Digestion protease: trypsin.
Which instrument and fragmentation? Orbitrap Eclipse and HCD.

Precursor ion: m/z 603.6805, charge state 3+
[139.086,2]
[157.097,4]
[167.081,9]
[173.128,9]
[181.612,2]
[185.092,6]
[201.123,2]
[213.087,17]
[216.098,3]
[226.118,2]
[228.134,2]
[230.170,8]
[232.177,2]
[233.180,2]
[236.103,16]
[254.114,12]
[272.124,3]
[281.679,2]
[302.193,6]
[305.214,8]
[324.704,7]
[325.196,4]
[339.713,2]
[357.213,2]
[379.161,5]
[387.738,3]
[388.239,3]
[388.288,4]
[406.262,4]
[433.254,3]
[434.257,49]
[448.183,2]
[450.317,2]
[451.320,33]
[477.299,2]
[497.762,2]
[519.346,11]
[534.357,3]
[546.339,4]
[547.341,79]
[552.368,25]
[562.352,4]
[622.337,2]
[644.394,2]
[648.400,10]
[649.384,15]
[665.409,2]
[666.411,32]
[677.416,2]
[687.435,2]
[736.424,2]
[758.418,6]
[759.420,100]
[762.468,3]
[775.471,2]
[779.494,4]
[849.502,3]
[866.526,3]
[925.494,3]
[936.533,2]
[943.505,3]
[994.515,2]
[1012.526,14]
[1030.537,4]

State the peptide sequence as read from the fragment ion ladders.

In neutral form, the 3+ precursor at m/z 603.6805 has a mass of 1808.020 Da.

With water plus a proton (19.018) as the starting point, the y ladder from the C-terminus reads:
y1 451.320: +432.302 = K(+304.21)
y2 552.368: +101.048 = T
y3 666.411: +114.043 = N
y4 779.494: +113.083 = L/I
y5 866.526: +87.032 = S
Subtract the last y ion from the whole peptide (MH+): 942.50 = an open gap

The b series goes from the N-terminus, and its starting value is a proton (1.007):
b1 434.257: +433.250 = E with the terminal +304.21
b2 547.341: +113.084 = L/I
b3 644.394: +97.053 = P
b4 759.420: +115.026 = D
b6 943.505: +184.085 = a mass that would fit P + S
b7 1030.537: +87.032 = S

From these steps alone: (+304.21)-ELPD[184.085]SLNTK(+304.21). Mass does not tell L from I, so L stands for either.

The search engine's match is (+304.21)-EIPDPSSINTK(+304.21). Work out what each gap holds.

Gap 184.085 -> PS (184.085)
The peptide's calculated mass is 1808.018 Da.

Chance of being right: 99%
Ion assignments: 157.097 (internal PS-CO); 167.081 (internal PS-H2O); 173.128 (internal SI-CO); 185.092 (internal PS); 201.123 (internal SI); 213.087 (internal PD); 216.098 (internal NT); 228.134 (internal IN); 254.114 (internal PSS-H2O); 272.124 (internal PSS); 305.214 (tag ion); 324.704 (y3-H2O++); 325.196 (y3-NH3++); 406.262 (a1); 434.257 (b1); 451.320 (y1); 519.346 (a2); 534.357 (y2-H2O); 547.341 (b2); 552.368 (y2); 644.394 (b3); 648.400 (y3-H2O); 649.384 (y3-NH3); 666.411 (y3); 759.420 (b4); 762.468 (y4-NH3); 779.494 (y4); 849.502 (y5-NH3); 866.526 (y5); 925.494 (b6-H2O); 936.533 (y6-NH3); 943.505 (b6); 1012.526 (b7-H2O); 1030.537 (b7)